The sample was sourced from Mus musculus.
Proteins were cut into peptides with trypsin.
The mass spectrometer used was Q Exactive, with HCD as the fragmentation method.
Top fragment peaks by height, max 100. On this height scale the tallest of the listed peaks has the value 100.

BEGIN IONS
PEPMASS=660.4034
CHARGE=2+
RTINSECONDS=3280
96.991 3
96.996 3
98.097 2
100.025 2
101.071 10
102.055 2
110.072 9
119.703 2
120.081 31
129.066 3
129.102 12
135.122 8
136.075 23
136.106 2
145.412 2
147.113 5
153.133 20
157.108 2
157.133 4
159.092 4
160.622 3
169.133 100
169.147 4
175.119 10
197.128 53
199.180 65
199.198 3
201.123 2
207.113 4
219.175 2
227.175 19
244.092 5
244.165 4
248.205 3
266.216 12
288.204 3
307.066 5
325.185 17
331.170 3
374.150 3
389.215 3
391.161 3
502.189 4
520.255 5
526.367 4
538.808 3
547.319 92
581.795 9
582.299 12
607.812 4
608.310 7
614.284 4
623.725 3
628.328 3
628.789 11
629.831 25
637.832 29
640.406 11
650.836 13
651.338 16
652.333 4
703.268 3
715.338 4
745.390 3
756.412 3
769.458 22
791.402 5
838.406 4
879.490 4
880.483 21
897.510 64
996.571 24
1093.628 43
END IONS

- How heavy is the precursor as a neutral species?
  That works out to 1318.792 Da: (m/z − 1.00728) × 2.

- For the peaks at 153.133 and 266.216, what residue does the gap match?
  A residue mass of 113.084, that of leucine or isoleucine (L/I), matches the observed gap of 113.083.

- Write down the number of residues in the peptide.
  Number of residues: 11.

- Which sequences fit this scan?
  LLPVQENFLLK[Label:13C(6)]
Reliability: near certain
Close rivals: nothing close

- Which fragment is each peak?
  101.071 imm Q, 102.055 imm E, 120.081 imm F, 135.122 y1-H2O, 136.106 y1-NH3, 153.133 y1, 169.133 internal PV-CO, 197.128 internal PV, 199.180 a2, 227.175 b2, 244.092 internal EN, 248.205 y2-H2O, 266.216 y2, 325.185 internal PVQ, 391.161 internal ENF, 526.367 y4, 538.808 y9-NH3++, 547.319 y9++, 640.406 y5, 715.338 internal PVQENF, 769.458 y6, 880.483 y7-NH3, 897.510 y7, 996.571 y8, 1093.628 y9

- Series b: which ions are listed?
  b2.

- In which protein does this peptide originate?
  Calbindin (Calb1, P12658), residues 170 to 180 (shared; other genes: 1).

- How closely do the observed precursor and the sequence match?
  The calculated m/z comes out at 660.4051, for an error of -2.5 ppm.

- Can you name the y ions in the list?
  y1, y2, y4, y5, y6, y7, y8 and y9.